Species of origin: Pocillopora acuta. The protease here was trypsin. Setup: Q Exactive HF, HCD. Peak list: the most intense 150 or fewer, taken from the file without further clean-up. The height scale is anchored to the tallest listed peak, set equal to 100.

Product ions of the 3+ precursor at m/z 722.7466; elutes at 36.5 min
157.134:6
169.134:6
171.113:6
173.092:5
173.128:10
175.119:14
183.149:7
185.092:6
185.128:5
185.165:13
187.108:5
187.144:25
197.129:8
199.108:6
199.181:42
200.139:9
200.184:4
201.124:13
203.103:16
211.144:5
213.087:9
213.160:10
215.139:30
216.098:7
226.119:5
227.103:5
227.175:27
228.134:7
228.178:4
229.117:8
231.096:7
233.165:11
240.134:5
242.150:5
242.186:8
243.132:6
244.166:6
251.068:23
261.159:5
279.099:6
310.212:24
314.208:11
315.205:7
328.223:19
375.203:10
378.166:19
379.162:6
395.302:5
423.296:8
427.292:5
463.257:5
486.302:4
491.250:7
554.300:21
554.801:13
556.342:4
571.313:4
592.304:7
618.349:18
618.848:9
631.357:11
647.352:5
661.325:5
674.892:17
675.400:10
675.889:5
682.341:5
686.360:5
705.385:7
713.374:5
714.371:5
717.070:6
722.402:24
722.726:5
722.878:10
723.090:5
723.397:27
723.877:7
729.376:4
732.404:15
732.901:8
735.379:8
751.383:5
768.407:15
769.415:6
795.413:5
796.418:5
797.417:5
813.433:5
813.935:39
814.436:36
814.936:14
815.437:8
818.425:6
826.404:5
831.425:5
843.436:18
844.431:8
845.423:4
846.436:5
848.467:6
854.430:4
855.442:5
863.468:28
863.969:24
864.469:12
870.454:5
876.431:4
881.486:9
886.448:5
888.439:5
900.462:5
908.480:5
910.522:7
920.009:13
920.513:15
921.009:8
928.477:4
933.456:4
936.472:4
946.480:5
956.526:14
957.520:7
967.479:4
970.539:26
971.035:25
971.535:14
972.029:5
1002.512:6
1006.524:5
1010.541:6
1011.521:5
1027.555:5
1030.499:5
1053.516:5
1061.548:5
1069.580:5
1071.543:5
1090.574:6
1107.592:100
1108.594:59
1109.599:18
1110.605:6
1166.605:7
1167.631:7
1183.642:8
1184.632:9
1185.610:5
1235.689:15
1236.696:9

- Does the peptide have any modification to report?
  No modifications to list.

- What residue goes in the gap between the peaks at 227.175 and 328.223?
  Taking the difference yields 101.048, in agreement with threonine (T), residue mass 101.048.

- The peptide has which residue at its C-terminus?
  The residue is threonine (T).

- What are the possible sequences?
  LLTLVYDIKPELHQNLRT
Chance of being right: 99%

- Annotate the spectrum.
  631.357 (y5+) | 768.407 (y6+) | 881.486 (y7+) | 1010.541 (y8+) | 1107.592 (y9+) | 554.300 (y9++) | 1235.689 (y10+) | 618.349 (y10++) | 674.892 (y11++) | 732.404 (y12++) | 813.935 (y13++) | 863.468 (y14++) | 920.009 (y15++) | 970.539 (y16++) | 227.175 (b2+) | 328.223 (b3+) | 751.383 (y6-NH3+) | 1090.574 (y9-NH3+) | 310.212 (b3-H2O+) | 423.296 (b4-H2O+) | 199.181 (a2+) | 717.070 (precursor-NH3+++) | 185.165 (internal LV-CO) | 187.144 (internal LT-CO) | 197.129 (internal LT-H2O) | 199.108 (internal PE-CO) | 200.139 (internal NL-CO) | 201.124 (internal DI-CO) | 213.160 (internal LV) | 215.139 (internal LT) | 227.103 (internal PE) | 228.134 (internal NL) | 229.117 (internal DI) | 242.186 (internal IK) | 279.099 (internal YD) | 314.208 (internal TLV) | 378.166 (internal VYD) | 427.292 (internal LTLV) | 491.250 (internal LVYD) | 200.184 (a2+ isotope) | 228.178 (b2+ isotope) | 554.801 (y9++ isotope) | 618.848 (y10++ isotope) | 675.400 (y11++ isotope) | 732.901 (y12++ isotope) | 769.415 (y6+ isotope) | 814.436 (y13++ isotope) | 814.936 (y13++ 2nd isotope) | 815.437 (y13++ 3rd isotope) | 863.969 (y14++ isotope) | 864.469 (y14++ 2nd isotope) | 920.513 (y15++ isotope) | 921.009 (y15++ 2nd isotope) | 971.035 (y16++ isotope) | 971.535 (y16++ 2nd isotope) | 972.029 (y16++ 3rd isotope) | 1108.594 (y9+ isotope) | 1109.599 (y9+ 2nd isotope) | 1110.605 (y9+ 3rd isotope) | 1236.696 (y10+ isotope)

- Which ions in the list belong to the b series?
  b2 and b3.

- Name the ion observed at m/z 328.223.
  m/z 328.223, ion b3+, the first 3 residues (LLT), charge 1+.

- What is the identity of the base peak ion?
  Identity of m/z 1107.592: y9+ - the last 9 residues (PELHQNLRT), charge 1+.